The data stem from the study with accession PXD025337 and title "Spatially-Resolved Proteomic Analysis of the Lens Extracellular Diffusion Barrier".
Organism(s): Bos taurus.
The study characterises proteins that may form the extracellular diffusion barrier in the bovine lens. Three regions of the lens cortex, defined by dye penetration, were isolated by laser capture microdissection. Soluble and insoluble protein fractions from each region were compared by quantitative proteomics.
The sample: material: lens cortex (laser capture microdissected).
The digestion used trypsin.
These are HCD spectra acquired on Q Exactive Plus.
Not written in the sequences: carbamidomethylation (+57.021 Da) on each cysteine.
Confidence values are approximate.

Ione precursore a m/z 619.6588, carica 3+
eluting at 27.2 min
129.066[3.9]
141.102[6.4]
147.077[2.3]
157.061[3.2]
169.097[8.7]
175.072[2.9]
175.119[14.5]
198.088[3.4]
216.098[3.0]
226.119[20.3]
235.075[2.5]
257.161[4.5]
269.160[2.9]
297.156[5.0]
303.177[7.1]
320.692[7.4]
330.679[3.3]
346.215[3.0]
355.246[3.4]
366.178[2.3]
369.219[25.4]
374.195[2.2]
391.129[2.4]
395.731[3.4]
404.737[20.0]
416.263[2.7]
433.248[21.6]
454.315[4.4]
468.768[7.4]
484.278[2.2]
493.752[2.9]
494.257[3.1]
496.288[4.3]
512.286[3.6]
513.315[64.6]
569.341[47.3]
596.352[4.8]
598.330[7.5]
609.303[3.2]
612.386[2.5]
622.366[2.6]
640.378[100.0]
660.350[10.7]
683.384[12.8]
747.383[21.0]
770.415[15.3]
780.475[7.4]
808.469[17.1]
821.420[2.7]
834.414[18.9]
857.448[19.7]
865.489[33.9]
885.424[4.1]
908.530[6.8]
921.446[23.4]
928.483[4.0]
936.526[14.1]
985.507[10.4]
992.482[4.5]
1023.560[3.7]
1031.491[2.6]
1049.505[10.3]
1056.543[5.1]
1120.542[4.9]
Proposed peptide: RVVVDAPAGASSSM[Oxidation]PLQR
Estimated probability: 99%
Other possibilities: none
PTMs: oxidation on M14 | Formula: C77H133N25O26S | Backbone bonds with an ion: 15 of 17 | Observed mass: 1855.955 Da
What each peak is: internal-AG 129.07 | internal-AP-CO 141.10 | internal-SS-CO 147.08 | internal-SS-H2O 157.06 | internal-AP 169.10 | internal-SS 175.07 | y1 175.12 | internal-GAS-H2O 198.09 | internal-GAS 216.10 | internal-PAG 226.12 | internal-SM[Oxidation] 235.08 | y4 2+ 257.16 | internal-APAG 297.16 | y2 303.18 | b6 2+ 320.69 | y5 2+ 330.68 | b3 355.25 | b7 2+ 369.22 | y6 2+ 374.20 | b8-H2O 2+ 395.73 | b8 2+ 404.74 | y3 416.26 | b9 2+ 433.25 | b4 454.32 | b10 2+ 468.77 | y4-NH3 496.29 | b11 2+ 512.29 | y4 513.32 | b5 569.34 | y5-CH4SO 596.35 | p-CH4SO 3+ 598.33 | y12 2+ 609.30 | a6 612.39 | b6-H2O 622.37 | b6 640.38 | y5 660.35 | y6-CH4SO 683.38 | y6 747.38 | y7-CH4SO 770.42 | a8 780.48 | b8 808.47 | y7 834.41 | y8-CH4SO 857.45 | b9 865.49 | a10 908.53 | y8 921.45 | y9-CH4SO 928.48 | b10 936.53 | y10-CH4SO 985.51 | y9 992.48 | b11 1023.56 | y10-H2O 1031.49 | y10 1049.51 | y11-CH4SO 1056.54 | y11 1120.54